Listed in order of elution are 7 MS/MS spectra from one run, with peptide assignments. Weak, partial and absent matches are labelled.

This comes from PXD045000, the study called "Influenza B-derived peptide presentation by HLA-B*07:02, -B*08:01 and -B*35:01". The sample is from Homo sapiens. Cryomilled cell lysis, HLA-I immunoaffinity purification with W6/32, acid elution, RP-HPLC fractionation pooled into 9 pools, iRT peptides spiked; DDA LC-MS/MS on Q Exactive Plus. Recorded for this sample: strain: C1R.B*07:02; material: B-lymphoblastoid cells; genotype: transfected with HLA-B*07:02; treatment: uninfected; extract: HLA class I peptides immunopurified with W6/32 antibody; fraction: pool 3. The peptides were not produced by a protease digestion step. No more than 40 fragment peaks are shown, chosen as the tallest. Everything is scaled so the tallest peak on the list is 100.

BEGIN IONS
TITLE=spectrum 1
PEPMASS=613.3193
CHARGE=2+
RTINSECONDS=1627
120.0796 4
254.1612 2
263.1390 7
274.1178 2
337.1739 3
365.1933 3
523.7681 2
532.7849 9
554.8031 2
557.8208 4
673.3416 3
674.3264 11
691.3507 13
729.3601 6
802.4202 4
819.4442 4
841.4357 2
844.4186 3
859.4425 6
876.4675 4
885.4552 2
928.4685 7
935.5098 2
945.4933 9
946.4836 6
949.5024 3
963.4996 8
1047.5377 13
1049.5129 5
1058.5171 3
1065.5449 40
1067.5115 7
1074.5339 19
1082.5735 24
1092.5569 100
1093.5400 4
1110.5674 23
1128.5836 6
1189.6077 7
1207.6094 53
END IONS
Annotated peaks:
* 120.0796 = immonium F
* 254.1612 = internal-PR
* 263.1390 = y2
* 337.1739 = b6-18^2+
* 365.1933 = b3-17
* 673.3416 = b6-18
* 674.3264 = b6-17
* 691.3507 = b6
* 729.3601 = y7-18
* 802.4202 = b7-17
* 819.4442 = b7
* 844.4186 = y8
* 859.4425 = b8-17
* 876.4675 = b8
* 935.5098 = a9
* 945.4933 = b9-18
* 963.4996 = b9
* 1082.5735 = a10
* 1092.5569 = b10-18
* 1093.5400 = b10-17
* 1110.5674 = b10
ID: QPRPPDKGSFP
Estimated confidence: 99%
PTMs: none; Elemental formula: C55H84N16O16; Precursor error: -0.9 ppm; Cleavages seen: 6 of 10; Protein match: Cytochrome c oxidase assembly protein COX19 (COX19, Q49B96); Measured neutral mass: 1224.624 Da

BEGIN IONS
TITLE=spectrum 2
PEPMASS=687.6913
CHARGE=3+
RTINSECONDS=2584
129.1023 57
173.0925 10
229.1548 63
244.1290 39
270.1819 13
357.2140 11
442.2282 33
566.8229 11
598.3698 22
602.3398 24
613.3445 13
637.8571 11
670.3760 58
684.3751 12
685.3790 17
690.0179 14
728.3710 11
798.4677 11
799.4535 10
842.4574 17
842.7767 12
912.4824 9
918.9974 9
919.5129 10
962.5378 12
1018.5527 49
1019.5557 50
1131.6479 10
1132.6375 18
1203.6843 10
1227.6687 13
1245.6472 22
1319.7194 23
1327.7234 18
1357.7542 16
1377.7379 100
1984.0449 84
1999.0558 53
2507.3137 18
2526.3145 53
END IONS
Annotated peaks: none
ID: not identified
Measured neutral mass: 2060.052 Da

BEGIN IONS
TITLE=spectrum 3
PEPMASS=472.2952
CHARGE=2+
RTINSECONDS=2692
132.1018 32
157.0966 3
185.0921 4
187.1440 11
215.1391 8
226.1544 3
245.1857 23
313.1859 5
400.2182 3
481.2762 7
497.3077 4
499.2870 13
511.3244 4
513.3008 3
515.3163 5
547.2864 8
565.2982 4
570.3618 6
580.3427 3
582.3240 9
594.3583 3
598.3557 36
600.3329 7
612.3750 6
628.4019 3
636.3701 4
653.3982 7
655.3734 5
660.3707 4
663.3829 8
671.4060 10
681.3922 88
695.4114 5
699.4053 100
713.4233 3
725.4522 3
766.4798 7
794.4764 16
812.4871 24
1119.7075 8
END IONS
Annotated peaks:
* 132.1018 = y1
* 157.0966 = a2
* 185.0921 = b2
* 187.1440 = internal-TL-28
* 215.1391 = internal-TL
* 226.1544 = internal-PK
* 245.1857 = y2
* 313.1859 = b3
* 400.2182 = b4
* 481.2762 = b5-18
* 499.2870 = b5
* 511.3244 = internal-PKSVV
* 570.3618 = a6
* 580.3427 = b6-18
* 598.3557 = b6
* 612.3750 = internal-PKSVVT
* 671.4060 = a7
* 681.3922 = b7-18
* 699.4053 = b7
* 794.4764 = b8-18
* 812.4871 = b8
ID: SPKSVVTLL
Estimated confidence: 98%
PTMs: none; Elemental formula: C43H78N10O13; Precursor error: +0.9 ppm; Cleavages seen: 7 of 8; Protein match: B-cell scaffold protein with ankyrin repeats (BANK1, Q8NDB2); Measured neutral mass: 942.576 Da

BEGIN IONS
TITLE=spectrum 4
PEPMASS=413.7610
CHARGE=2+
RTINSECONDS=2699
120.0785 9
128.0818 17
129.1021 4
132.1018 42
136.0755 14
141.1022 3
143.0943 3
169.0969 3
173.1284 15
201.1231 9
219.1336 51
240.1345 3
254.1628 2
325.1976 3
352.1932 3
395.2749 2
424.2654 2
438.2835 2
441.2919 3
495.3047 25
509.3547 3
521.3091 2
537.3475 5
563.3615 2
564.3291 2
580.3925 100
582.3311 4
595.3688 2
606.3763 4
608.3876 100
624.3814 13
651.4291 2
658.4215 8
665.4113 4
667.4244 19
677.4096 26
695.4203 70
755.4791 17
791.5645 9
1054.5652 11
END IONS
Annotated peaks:
* 132.1018 = y1
* 141.1022 = a2
* 169.0969 = b2
* 201.1231 = y2-18
* 219.1336 = y2
* 254.1628 = internal-PR
* 325.1976 = b3
* 424.2654 = internal-PRLG
* 438.2835 = b4
* 495.3047 = b5
* 537.3475 = internal-PRLGI
* 580.3925 = a6
* 608.3876 = b6
* 624.3814 = internal-PRLGIS
* 658.4215 = y6
* 667.4244 = a7
* 677.4096 = b7-18
* 695.4203 = b7
* 755.4791 = y7
ID: APRLGISL
Estimated confidence: 95%
PTMs: none; Elemental formula: C37H67N11O10; Precursor error: +0.3 ppm; Cleavages seen: 7 of 7; Protein match: Cytoplasmic tRNA 2-thiolation protein 1 (CTU1, Q7Z7A3); Measured neutral mass: 825.507 Da

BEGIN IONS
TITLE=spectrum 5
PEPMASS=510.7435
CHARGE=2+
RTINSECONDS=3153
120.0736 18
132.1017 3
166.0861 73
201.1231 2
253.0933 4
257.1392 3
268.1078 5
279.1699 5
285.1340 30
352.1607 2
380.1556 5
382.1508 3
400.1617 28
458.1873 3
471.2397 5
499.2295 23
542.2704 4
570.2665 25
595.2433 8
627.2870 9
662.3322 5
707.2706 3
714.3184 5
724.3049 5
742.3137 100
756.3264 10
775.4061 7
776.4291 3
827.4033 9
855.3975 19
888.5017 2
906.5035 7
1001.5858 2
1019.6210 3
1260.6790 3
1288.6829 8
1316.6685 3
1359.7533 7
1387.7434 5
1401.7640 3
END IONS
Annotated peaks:
* 166.0861 = y1
* 253.0933 = internal-HD
* 257.1392 = a2
* 279.1699 = y2
* 285.1340 = b2
* 352.1607 = internal-HDV
* 382.1508 = b3-18
* 400.1617 = b3
* 499.2295 = b4
* 542.2704 = a5
* 570.2665 = b5
* 627.2870 = b6
* 714.3184 = a7
* 724.3049 = b7-18
* 742.3137 = b7
* 827.4033 = a8
* 855.3975 = b8
ID: FHDVAGDIF
Estimated confidence: 98%
PTMs: none; Elemental formula: C48H65N11O14; Precursor error: +1.2 ppm; Cleavages seen: 7 of 8; Protein match: Glucose-6-phosphate 1-dehydrogenase (G6PD, P11413); Measured neutral mass: 1019.472 Da

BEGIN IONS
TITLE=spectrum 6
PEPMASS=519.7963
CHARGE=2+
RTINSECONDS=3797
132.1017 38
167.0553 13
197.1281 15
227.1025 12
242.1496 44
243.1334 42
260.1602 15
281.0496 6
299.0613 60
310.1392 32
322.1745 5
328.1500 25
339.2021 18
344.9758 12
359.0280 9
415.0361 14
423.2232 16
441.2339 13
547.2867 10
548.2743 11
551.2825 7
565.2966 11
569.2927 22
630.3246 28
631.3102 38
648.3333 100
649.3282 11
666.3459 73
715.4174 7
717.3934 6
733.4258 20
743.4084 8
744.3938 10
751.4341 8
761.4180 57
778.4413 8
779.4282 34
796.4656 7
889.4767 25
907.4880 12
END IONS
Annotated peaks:
* 132.1017 = y1
* 227.1025 = internal-PE
* 242.1496 = y2-18
* 243.1334 = y2-17
* 260.1602 = y2
* 310.1392 = internal-PET-18
* 322.1745 = b3-17
* 328.1500 = internal-PET
* 339.2021 = b3
* 441.2339 = internal-LPET
* 547.2867 = b5-18
* 548.2743 = b5-17
* 565.2966 = b5
* 569.2927 = internal-PETLQ
* 648.3333 = b6-18
* 666.3459 = b6
* 751.4341 = a7
* 761.4180 = b7-18
* 779.4282 = b7
* 889.4767 = b8-18
* 907.4880 = b8
ID: QPLPETLQL
Estimated confidence: 95%
PTMs: none; Elemental formula: C47H79N11O15; Precursor error: +2.2 ppm; Cleavages seen: 5 of 8; Protein match: SWI/SNF-related matrix-associated actin-dependent regulator of chromatin subfamily A member 2 (SMARCA2, P51531); Measured neutral mass: 1037.578 Da

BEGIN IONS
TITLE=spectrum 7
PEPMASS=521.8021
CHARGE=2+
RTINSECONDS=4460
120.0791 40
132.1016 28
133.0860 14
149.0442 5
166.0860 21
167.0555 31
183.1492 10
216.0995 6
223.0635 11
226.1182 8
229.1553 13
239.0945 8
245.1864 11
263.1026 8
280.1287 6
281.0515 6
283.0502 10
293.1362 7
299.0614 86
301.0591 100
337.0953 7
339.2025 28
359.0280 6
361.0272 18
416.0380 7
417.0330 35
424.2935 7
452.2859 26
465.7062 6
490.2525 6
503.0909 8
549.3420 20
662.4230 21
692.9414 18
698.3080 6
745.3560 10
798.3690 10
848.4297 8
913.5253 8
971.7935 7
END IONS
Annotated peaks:
* 120.0791 = immonium F
* 166.0860 = y1
* 183.1492 = a2
* 263.1026 = y2-17
* 280.1287 = y2
* 339.2025 = b3
* 424.2935 = a4
* 452.2859 = b4
* 549.3420 = b5
* 662.4230 = b6
ID: LPQLPITNF
Estimated confidence: 95%
PTMs: none; Elemental formula: C50H79N11O13; Precursor error: +3.6 ppm; Cleavages seen: 6 of 8; Protein match: Filamin-A (FLNA, P21333); Measured neutral mass: 1041.590 Da